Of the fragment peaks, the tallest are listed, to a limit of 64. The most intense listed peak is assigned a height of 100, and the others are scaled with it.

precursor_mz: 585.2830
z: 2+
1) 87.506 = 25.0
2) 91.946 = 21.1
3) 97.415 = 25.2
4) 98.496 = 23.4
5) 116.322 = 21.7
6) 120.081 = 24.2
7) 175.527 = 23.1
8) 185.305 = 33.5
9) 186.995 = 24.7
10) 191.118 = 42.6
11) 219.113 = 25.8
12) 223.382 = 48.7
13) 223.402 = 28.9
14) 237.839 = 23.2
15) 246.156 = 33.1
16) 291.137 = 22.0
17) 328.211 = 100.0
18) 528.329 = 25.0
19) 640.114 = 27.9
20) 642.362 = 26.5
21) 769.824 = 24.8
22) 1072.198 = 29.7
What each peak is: 246.156 -> y2, 219.113 -> b2, 191.118 -> a2, 120.081 -> imm(F)
Rank 1: AFEEGFKDAR, tentative, 60%

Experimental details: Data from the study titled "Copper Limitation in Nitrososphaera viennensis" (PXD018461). Sample species: Nitrososphaera viennensis EN76. Conditions of this sample: strain: EN76; material: cells; treatment: copper limitation (TETA chelator); time: 13 days; extract: TRIzol protein extract. The protein sample was treated with trypsin for digestion. Instrument: Q Exactive Plus. Processing: isotope clusters collapsed and converted to charge 1; other peaks left as measured.